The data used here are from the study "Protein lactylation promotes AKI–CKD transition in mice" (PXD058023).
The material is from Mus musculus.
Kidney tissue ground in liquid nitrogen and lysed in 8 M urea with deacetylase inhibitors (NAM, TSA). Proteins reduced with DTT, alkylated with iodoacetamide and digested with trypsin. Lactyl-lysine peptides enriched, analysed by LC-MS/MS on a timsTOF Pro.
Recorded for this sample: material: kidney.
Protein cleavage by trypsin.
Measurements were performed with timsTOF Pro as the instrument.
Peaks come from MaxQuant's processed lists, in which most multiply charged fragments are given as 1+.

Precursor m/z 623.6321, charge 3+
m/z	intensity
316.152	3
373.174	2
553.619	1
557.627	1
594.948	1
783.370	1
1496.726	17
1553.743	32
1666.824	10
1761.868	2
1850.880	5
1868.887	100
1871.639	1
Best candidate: SDLGPC[Carbamidomethyl]EK[hydroxyisobutyryl]IHDENLR
Confidence: 0.40
Explained peaks:
316.152	3	b3
373.174	2	b4
553.619	1	unknown
557.627	1	unknown
594.948	1	unknown
783.370	1	y6
1496.726	17	y11
1553.743	32	y12
1666.824	10	y13
1761.868	2	unknown
1850.880	5	unknown
1868.887	100	precursor
1871.639	1	unknown